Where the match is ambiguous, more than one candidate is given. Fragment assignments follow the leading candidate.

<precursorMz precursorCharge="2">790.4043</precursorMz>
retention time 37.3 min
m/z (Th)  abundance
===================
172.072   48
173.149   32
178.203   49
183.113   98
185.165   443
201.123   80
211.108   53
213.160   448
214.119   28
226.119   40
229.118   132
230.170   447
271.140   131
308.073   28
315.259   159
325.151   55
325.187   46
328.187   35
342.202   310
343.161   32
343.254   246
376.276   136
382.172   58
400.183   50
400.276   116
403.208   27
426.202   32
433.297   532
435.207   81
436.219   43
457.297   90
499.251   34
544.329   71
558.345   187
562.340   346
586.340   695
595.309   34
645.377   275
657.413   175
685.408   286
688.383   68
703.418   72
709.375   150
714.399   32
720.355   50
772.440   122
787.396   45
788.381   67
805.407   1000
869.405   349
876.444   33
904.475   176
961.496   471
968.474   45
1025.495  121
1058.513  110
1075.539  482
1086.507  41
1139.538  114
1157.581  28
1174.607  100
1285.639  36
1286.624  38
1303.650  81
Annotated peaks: 376.276 -> y1 +K(tmt), 433.297 -> y2 +G, 562.340 -> y3 +E, 709.375 -> y4 +M(ox), 869.405 -> y5 +C(cam), 968.474 -> y6 +V, 1025.495 -> y7 +G, 1139.538 -> y8 +N, 213.160 -> b2 +IV, 342.202 -> b3 +E, 544.329 -> y3-H2O, 645.377 -> y4-CH4SO, 805.407 -> y5-CH4SO, 904.475 -> y6-CH4SO, 961.496 -> y7-CH4SO, 1075.539 -> y8-CH4SO, 1174.607 -> y9-CH4SO, 1303.650 -> y10-CH4SO, 595.309 -> b6-NH3, 185.165 -> a2, 271.140 -> VNG internal, 325.151 -> EVN-H2O internal, 328.187 -> VEV internal, 343.161 -> EVN internal, 400.183 -> EVNG internal, 230.170 -> whole tag
Candidates, best first:
1. IVEVNGVC(cam)M(ox)EGK(tmt) (99%)
Formula: C63[13C]4H115N16[15N]O22S2
Calculated mass: 1578.7949 Da
Precursor error: -0.5 ppm
Intensity explained: 64%
Bond coverage: 10 of 11
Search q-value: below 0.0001
Protein match: Na(+)/H(+) exchange regulatory cofactor NHE-RF1 (Nherf1, P70441)
Residues: 194-205
Neutral mass: 1578.794 Da

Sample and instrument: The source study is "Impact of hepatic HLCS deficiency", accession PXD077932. In terms of species, the sample is from Mus musculus. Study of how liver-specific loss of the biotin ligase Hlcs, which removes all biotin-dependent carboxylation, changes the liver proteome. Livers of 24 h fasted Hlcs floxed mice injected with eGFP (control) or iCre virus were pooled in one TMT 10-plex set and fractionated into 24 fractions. The sample: run type: fraction series; material: liver; genotype: Hlcs floxed; time: 24 h fasted; tmt mix: eGFP-injected control and iCre-injected Hlcs liver knockout; fraction: 21. Enzyme used for proteolysis: trypsin. Note that the data were acquired on Orbitrap Fusion Lumos with HCD fragmentation.